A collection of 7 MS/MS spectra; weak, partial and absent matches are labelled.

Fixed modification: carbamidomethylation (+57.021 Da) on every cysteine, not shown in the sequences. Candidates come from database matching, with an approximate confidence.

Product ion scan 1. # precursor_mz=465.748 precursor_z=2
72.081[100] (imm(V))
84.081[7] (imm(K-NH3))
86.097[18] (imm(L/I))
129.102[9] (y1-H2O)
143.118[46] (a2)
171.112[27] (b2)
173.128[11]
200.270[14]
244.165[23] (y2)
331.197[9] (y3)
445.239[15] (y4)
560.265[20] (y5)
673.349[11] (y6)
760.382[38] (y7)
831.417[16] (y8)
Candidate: VASLDNSPK (prob. 0.99)
Chemical formula: C39H67N11O15 | Calculated monoisotopic mass: 929.4818 Da | Intensity explained: 93% | Organism: Rattus norvegicus | Measured neutral mass: 929.481 Da

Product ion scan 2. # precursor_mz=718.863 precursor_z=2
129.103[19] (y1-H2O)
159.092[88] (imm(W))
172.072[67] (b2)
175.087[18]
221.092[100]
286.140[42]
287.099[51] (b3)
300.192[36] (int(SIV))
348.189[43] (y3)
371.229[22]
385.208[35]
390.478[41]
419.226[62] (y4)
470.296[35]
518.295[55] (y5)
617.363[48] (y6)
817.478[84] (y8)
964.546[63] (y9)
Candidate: NGDWFSIVVASNK (prob. 0.99)
Chemical formula: C65H97N17O20 | Calculated monoisotopic mass: 1435.7096 Da | Intensity explained: 68% | Measured neutral mass: 1435.711 Da

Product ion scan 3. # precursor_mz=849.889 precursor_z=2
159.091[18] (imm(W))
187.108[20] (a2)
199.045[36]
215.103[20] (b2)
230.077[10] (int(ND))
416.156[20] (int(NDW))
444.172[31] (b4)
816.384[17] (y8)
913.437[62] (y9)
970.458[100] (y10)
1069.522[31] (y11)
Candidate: DVNDWVGPPNNN[Deamidated]GATK (prob. 0.60); else DVNDWVGPPN[Deamidated]NNGATK (prob. 0.15); else DVNDWVGPPNN[Deamidated]NGATK (prob. 0.15)
The doubt is over which residue is modified.
Measured neutral mass: 1697.763 Da

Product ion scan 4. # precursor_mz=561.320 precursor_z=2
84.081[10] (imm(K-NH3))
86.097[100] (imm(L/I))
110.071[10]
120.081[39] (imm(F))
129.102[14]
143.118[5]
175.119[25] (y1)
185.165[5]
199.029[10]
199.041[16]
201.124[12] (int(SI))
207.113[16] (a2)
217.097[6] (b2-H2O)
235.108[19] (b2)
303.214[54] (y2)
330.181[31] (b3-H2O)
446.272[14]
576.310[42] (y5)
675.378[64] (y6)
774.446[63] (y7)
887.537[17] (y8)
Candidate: FSIVVASDKR (prob. 0.99)
Chemical formula: C50H84N14O15 | Calculated monoisotopic mass: 1120.6241 Da | Intensity explained: 87% | Measured neutral mass: 1120.625 Da

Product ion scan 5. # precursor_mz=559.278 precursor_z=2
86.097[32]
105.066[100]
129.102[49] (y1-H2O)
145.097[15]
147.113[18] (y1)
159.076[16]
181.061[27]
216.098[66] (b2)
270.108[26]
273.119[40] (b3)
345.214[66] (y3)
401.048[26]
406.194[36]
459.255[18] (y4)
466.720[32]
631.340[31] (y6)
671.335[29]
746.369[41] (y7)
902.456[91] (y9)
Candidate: SQGVDTANPTK (prob. 0.99)
Chemical formula: C45H76N14O19 | Calculated monoisotopic mass: 1116.5411 Da | Intensity explained: 55% | Measured neutral mass: 1116.541 Da

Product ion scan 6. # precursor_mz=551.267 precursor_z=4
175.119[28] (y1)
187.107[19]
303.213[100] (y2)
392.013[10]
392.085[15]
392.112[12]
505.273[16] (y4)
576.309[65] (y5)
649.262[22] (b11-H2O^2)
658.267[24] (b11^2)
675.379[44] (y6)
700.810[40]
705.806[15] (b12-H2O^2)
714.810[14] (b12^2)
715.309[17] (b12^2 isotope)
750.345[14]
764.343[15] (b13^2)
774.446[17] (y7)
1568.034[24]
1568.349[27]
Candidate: DVDKLNGDWFSIVVASDKR with a calcium ion in place of two protons (+37.947 Da); the site is not settled (prob. 0.40)
Measured neutral mass: 2201.039 Da

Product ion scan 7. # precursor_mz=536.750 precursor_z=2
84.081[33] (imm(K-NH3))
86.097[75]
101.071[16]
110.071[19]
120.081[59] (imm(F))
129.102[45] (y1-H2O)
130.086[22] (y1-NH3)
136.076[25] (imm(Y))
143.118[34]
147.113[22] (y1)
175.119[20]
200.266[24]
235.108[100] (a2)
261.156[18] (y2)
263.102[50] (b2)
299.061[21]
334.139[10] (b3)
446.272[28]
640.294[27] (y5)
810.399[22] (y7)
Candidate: DFAVSEYNK (prob. 0.99)
Chemical formula: C48H69N11O17 | Calculated monoisotopic mass: 1071.4873 Da | Intensity explained: 65% | Organism: Rattus norvegicus | Measured neutral mass: 1071.485 Da

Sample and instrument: The analysed material came from Rattus norvegicus. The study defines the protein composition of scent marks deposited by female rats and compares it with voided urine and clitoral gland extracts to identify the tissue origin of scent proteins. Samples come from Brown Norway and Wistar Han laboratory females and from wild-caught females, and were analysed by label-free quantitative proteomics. Scent marks, urine or clitoral gland extracts diluted in 25 mM ammonium bicarbonate, in-solution trypsin digestion; nanoLC C18 (50 cm) 3-40% acetonitrile gradient, Q Exactive or Q Exactive HF, DDA top-10 HCD, label-free quantification. Protease: trypsin.